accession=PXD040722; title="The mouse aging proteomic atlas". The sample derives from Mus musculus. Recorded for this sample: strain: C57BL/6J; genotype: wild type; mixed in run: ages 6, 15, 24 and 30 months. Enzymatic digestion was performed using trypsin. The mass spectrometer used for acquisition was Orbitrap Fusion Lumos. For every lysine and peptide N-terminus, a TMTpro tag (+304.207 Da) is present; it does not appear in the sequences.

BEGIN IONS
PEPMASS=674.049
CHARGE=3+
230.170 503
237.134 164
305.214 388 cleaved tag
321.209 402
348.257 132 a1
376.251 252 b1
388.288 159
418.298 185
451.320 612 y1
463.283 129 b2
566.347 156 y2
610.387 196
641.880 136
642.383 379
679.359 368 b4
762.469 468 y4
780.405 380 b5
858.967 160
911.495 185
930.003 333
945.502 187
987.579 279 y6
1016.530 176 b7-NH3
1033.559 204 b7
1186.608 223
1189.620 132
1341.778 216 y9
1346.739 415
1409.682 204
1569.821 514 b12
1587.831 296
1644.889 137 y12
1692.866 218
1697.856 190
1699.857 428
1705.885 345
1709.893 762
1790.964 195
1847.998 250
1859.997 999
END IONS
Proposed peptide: ASSETPRPQPVDK
Estimated confidence: high
Chemical formula: C75[13C]14H148N20[15N]4O28; Monoisotopic mass: 2019.1246 Da; Intensity explained: 37%; Order not shown by the fragments: S3-E4, P6-R7, P8-Q9, P10-V11